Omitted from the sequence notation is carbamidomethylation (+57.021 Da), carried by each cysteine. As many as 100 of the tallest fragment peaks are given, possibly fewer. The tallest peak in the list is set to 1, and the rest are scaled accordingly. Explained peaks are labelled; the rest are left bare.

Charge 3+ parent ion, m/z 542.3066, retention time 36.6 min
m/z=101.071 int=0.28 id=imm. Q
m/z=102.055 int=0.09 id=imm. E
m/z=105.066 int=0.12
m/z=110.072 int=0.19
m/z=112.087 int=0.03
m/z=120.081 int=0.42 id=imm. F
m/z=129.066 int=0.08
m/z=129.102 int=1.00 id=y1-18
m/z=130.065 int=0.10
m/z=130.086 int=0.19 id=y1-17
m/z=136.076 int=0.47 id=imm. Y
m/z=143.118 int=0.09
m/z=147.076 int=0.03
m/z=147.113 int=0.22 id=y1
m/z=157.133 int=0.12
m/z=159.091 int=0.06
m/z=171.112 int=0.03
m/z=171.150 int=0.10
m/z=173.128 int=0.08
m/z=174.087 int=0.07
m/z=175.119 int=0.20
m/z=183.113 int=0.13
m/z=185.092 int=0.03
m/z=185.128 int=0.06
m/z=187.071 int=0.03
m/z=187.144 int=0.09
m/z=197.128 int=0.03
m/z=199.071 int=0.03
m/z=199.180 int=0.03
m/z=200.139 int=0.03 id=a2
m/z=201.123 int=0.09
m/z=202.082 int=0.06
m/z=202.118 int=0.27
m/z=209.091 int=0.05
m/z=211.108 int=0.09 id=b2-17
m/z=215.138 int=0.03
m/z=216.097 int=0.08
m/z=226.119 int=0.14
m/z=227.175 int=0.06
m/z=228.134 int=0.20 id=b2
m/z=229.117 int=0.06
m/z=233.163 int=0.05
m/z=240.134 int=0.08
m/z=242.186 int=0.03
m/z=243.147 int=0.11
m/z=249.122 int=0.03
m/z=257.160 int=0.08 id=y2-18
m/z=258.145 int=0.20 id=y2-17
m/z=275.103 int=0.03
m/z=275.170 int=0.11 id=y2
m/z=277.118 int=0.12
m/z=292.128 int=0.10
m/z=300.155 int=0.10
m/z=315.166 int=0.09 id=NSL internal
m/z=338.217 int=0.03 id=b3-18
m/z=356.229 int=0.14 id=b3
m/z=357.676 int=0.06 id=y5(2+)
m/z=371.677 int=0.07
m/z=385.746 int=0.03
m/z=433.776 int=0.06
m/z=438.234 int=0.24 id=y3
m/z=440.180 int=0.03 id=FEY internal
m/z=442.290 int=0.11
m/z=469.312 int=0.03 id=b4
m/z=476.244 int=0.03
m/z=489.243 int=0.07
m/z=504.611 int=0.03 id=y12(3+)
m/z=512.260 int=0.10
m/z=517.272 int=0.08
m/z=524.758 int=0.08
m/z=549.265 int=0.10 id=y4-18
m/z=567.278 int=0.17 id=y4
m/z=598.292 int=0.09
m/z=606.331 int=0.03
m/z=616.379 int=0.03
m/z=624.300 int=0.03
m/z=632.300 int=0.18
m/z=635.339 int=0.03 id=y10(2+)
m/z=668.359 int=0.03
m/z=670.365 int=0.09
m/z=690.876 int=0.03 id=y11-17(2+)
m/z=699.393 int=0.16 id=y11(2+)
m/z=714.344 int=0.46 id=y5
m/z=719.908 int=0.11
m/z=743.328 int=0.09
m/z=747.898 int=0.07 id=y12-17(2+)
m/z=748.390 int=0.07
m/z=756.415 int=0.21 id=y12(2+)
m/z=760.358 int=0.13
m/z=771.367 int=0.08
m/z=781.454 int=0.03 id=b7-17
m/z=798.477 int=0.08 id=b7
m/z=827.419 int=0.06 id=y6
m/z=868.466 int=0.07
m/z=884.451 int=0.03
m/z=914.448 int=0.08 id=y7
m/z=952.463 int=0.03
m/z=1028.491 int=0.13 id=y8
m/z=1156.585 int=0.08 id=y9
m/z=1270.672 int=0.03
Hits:
- INKLKNSLFEYQK: 0.99
Molecular formula: C75H121N19O21; Precursor error: -0.3 ppm; Bonds covered: 12 of 12; Observed mass: 1623.898 Da; Stretches of unproven order: none

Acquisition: The sample is from Homo sapiens. Sample details: material: ejaculated spermatozoa. enzyme=trypsin. MS/MS fragmentation: HCD.